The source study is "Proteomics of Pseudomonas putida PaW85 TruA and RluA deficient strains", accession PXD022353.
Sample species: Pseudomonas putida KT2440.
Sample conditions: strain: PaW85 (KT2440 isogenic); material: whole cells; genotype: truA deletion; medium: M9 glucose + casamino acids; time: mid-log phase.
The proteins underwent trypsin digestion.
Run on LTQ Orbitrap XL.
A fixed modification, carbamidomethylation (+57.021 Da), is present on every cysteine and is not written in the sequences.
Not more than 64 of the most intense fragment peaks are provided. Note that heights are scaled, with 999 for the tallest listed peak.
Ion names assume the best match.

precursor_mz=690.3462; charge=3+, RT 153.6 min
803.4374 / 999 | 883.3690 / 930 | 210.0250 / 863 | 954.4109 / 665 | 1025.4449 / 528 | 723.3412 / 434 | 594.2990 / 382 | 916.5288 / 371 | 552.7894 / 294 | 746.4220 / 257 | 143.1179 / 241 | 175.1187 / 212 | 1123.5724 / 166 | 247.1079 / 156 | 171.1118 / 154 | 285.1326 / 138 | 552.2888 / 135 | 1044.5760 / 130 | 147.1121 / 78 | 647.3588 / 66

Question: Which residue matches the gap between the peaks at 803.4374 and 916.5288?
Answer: The interval measures 113.0914 and matches leucine or isoleucine (L/I), residue mass 113.0841.

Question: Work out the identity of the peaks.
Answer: y1 +R 175.1187, y5 594.2990, y6 +E 723.3412, y7 +C 883.3690, y8 +A 954.4109, y9 +A 1025.4449, b5 647.3588, b6 +V 746.4220, b7 +G 803.4374, b8 +L 916.5288, b9 +Q 1044.5760, int(GL-28) 143.1179, int(GL) 171.1118

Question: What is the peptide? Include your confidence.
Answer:
  YRVDLVGLQAACEANYAR (99%)

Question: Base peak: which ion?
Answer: m/z 803.4374 is b7: the first 7 residues (YRVDLVG), charge 1+.

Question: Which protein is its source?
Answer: DUF1249 domain-containing protein (PP_4918, Q88DA9), residues 10 to 27.